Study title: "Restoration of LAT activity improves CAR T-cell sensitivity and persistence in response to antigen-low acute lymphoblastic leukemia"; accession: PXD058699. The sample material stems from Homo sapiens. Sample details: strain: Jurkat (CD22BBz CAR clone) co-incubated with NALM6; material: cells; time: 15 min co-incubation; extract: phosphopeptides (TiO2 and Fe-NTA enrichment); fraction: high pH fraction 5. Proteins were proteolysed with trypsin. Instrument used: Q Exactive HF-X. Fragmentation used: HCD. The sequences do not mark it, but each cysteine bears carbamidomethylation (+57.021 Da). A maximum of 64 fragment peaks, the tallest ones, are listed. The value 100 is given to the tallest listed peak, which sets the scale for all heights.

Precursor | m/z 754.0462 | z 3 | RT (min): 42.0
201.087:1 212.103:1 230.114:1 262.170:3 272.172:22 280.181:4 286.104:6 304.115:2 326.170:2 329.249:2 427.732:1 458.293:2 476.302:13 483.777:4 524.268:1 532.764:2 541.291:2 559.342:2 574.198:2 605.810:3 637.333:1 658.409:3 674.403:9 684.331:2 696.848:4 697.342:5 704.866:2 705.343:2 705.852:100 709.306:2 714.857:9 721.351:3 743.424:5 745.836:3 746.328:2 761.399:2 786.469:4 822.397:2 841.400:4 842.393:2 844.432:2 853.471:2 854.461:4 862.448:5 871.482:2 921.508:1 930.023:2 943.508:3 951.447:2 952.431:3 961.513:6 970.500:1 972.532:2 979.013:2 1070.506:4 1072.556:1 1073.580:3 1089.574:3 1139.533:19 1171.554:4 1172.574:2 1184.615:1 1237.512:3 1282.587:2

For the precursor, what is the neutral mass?
2259.117 Da, the result of (m/z minus 1.00728) times 3.

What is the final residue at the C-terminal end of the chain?
Lysine, symbol K.

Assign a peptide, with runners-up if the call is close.
  SSEPVK(+4)ETVQTTQS(ph)PTPVEK(+4)	good

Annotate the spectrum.
y2-18: 262.17
y2: 280.18
b3-18: 286.10
b3: 304.12
internal EPV: 326.17
internal PVK(+4): 329.25
y4-18: 458.29
y4: 476.30
internal PTPVE: 524.27
y5-18: 559.34
b12-18^2: 637.33
internal PVK(+4)ETV: 658.41
y6: 674.40
y7-98: 743.42
b7: 761.40
y7: 841.40
b15^2: 842.39
b8-18: 844.43
b8: 862.45
y8-98: 871.48
y17-98^2: 930.02
b9-18: 943.51
y8-18: 951.45
y8-17: 952.43
b9: 961.51
y17-17^2: 970.50
y9-98: 972.53
y17^2: 979.01
y9: 1070.51
b10-17: 1072.56
y10-98: 1073.58
b10: 1089.57
y10: 1171.55
y11-17: 1282.59